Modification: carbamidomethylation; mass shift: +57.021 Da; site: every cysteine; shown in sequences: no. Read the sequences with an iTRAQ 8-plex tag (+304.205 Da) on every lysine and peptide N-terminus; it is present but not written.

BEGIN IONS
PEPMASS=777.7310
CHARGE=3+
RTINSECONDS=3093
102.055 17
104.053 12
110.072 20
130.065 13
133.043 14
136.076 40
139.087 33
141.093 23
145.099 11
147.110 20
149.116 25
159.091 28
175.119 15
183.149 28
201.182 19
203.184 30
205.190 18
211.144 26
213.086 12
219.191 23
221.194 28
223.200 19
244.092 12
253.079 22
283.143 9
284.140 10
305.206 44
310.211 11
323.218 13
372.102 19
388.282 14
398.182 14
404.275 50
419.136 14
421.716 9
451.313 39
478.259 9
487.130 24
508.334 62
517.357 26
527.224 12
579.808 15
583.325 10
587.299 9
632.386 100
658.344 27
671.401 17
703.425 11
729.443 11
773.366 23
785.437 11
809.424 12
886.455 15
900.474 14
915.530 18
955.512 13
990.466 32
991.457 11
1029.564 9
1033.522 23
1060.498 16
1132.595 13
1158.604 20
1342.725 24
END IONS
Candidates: {"VLDPWNELCDNYGK": "99%"}
PTMs: only the fixed ones
Chemical formula: C90[13C]14H159N25[15N]2O31S
Explained intensity: 39%
Cleavages seen: 13 of 13
Stretches of unproven order: none
Marked peaks:
451.313	y_1
508.334	y_2
671.401	y_3
785.437	y_4
900.474	y_5
1060.498	y_6
587.299	y_7^2
404.275	b_1
517.357	b_2
632.386	b_3
729.443	b_4
915.530	b_5
1029.564	b_6
1158.604	b_7
398.182	internal PWN
527.224	internal PWNE
102.055	imm. E
133.043	imm. C(cam)
136.076	imm. Y
159.091	imm. W

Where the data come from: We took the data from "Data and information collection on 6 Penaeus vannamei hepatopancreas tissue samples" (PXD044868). The sample was obtained from Penaeus vannamei. Experimental condition: material: hepatopancreas; treatment: white spot syndrome virus infection; time: 12 h post infection. Proteolysis: trypsin. Acquired on Q Exactive HF.